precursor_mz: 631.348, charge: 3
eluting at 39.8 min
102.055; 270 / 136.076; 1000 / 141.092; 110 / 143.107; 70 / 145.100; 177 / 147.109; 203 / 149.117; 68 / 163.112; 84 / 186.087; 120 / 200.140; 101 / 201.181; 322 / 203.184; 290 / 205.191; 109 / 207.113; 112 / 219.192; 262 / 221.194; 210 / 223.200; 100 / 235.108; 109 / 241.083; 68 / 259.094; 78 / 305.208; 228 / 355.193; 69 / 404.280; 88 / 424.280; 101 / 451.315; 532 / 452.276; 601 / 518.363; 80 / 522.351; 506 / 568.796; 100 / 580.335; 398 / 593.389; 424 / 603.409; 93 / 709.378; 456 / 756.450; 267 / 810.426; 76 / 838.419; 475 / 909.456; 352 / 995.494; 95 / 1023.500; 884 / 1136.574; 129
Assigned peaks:
451.315	y1 +K[+304.2054]
522.351	y2 +A
593.389	y3 +A
756.450	y4 +Y
452.276	b1 +[+304.2054]-F
580.335	b2 +Q
709.378	b3 +E
838.419	b4 +E
909.456	b5 +A
1023.500	b6 +N
1136.574	b7 +I
424.280	a1
810.426	a4
186.087	internal-AN
207.113	internal-YA-CO
235.108	internal-YA
102.055	imm E
136.076	imm Y
ID: [+304.2054]-FQEEANIYAAK[+304.2054]
Match confidence: medium, 80%
Alternatives: [+304.2054]-FQEEANLYAAK[+304.2054] (very low, 20%)
I/L variants: identical fragment masses.

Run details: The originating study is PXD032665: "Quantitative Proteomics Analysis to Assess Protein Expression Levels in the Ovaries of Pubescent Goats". The sample was obtained from Capra hircus. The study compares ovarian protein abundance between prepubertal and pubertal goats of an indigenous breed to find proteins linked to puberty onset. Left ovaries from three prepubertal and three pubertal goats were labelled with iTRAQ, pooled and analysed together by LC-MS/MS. Sample conditions: strain: Anhui white goat; material: ovary; itraq mix: prepubertal and pubertal ovaries. Proteins were proteolysed with trypsin. Analysis was carried out on Q Exactive HF.